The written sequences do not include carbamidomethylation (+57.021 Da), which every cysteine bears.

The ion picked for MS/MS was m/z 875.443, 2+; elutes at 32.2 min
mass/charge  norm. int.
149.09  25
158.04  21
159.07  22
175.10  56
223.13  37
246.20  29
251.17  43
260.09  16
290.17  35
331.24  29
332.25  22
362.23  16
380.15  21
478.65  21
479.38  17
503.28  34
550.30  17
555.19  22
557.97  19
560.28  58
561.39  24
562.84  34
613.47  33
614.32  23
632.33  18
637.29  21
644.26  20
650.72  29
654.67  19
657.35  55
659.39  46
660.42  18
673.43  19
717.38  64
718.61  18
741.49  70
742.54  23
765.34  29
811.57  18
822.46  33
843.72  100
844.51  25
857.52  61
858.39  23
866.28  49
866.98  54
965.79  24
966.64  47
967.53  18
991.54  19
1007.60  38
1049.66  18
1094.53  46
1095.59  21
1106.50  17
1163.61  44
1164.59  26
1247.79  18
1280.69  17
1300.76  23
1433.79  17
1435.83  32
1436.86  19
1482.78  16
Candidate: HLEAGEM(+15.99)PKPPQPFR
Confidence: 99%
Could also be: none found
Mods: oxidation on M7
Chemical formula: C78H120N22O22S
Backbone bonds with an ion: 8 of 14
Protein: STOP axonemal protein (Tb08.11J15.480, Q57YM5)
Observed mass: 1748.871 Da
Annotation:
y1-NH3+ 158.04
y1+ 175.10
a2+ 223.13
b2+ 251.17
b3-H2O+ 362.23
b3+ 380.15
b6+ 637.29
y5+ 644.26
y11++ 650.72
y6+ 741.49
y6+ 13C 742.54
precursor-H2O++ 866.28
y8+ 966.64
y8+ 13C 967.53
b9-H2O+ 991.54
b10+ 1106.50
y13-NH3+ 1482.78

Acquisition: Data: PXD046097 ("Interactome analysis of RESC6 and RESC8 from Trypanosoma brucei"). Taxon: Trypanosoma brucei. The sample: strain: procyclic form 29-13; material: mitochondrial extract; extract: streptavidin pulldown of biotinylated proteins; genotype: RESC8-TurboID, RESC14 RNAi. The protein sample was treated with trypsin for digestion. Instrument used: Orbitrap Fusion Lumos. Fragmentation used: HCD. The fragment scans are low resolution (about ±0.5 m/z).